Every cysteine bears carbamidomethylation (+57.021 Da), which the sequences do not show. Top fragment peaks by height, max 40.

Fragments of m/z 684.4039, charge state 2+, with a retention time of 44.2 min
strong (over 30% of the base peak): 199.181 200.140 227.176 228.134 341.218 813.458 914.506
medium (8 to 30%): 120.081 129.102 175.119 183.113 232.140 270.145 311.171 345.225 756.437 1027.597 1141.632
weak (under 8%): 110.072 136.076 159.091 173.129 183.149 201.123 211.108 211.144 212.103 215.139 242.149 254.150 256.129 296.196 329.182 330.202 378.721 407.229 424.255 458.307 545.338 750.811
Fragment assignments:
- 175.119: y1
- 232.140: y2
- 345.225: y3
- 458.307: y4
- 545.338: y5
- 756.437: y7
- 378.721: y7^2
- 813.458: y8
- 407.229: y8^2
- 914.506: y9
- 1027.597: y10
- 1141.632: y11
- 227.176: b2
- 341.218: b3
- 199.181: a2
- 173.129: int(SI-CO)
- 183.113: int(SI-H2O)
- 200.140: int(IN-CO)
- 201.123: int(SI)
- 212.103: int(PN)
- 215.139: int(LT)
- 228.134: int(IN)
- 256.129: int(TGP)
- 311.171: int(NLT-H2O)
- 329.182: int(NLT)
Possible sequences:
- LINLTGPNSIIGR, probability 0.99
Mods: none
Chemical formula: C60H106N18O18
Cleavages seen: 10 of 12

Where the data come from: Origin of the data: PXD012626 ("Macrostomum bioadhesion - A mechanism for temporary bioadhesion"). The biological material was derived from Macrostomum lignano. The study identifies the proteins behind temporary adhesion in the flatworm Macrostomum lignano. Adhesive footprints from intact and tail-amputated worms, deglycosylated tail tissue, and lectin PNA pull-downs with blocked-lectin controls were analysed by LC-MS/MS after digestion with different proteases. Recorded for this sample: strain: DV1. Peptides were generated by digestion with trypsin. Note that the data were acquired on Q Exactive with HCD fragmentation.